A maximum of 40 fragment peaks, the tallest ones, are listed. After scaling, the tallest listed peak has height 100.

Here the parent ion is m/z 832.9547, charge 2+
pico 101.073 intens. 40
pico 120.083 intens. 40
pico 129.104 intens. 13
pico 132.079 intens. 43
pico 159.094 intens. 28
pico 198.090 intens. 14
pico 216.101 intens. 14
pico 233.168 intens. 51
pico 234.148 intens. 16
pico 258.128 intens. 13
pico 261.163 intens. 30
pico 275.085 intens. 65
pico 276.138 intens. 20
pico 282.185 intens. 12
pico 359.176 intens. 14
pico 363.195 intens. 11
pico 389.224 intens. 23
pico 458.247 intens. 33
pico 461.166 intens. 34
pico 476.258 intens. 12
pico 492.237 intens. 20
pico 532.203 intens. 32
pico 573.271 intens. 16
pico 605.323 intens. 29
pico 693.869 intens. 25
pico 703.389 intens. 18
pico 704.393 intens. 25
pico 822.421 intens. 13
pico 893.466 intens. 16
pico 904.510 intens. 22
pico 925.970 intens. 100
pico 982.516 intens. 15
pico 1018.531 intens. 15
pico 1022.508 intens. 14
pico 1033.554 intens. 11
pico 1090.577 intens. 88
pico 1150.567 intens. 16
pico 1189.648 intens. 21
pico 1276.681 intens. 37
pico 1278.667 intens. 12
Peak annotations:
234.148	y2
363.195	y3
492.237	y4
605.323	y5
704.393	y6
904.510	y8
1033.554	y9
1090.577	y10
1189.648	y11
1276.681	y12
261.163	b2
389.224	b3
476.258	b4
129.104	y1-H2O
693.869	y13-H2O^2
458.247	b4-H2O
233.168	a2
198.090	internal-QS-H2O
216.101	internal-QS
276.138	internal-FQ
101.073	Imm-Q
120.083	Imm-F
First choice: LFQSVGETVVLEESK, probability 0.99
Elemental formula: C74H121N17O26; Theoretical neutral mass: 1663.8669 Da; Precursor error: +16.8 ppm; Explained intensity: 55%; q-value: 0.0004; Source protein: Pyrroline-5-carboxylate reductase (proC, A0A7Z8G4W7); Protein's organism: Carnobacterium divergens; Neutral mass: 1663.895 Da; Order not shown by the fragments: L1-F2, T8-V9, S14-K15
Likely also present: NC(cam)WALPGGFVDKQEATTATC(cam)LR (3+), giving b2 275.085, b3 461.166, b4 532.203, y7 822.421, y8 893.466, y9 1022.508, y10 1150.567, y11 1278.667

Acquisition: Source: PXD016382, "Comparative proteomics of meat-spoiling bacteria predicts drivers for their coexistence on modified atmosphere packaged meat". Sample conditions: material: bacterial cells; medium: meat simulation medium; time: exponential growth phase. Peptides were produced with trypsin as the protease. Note that the data were acquired on Q Exactive HF-X with HCD fragmentation.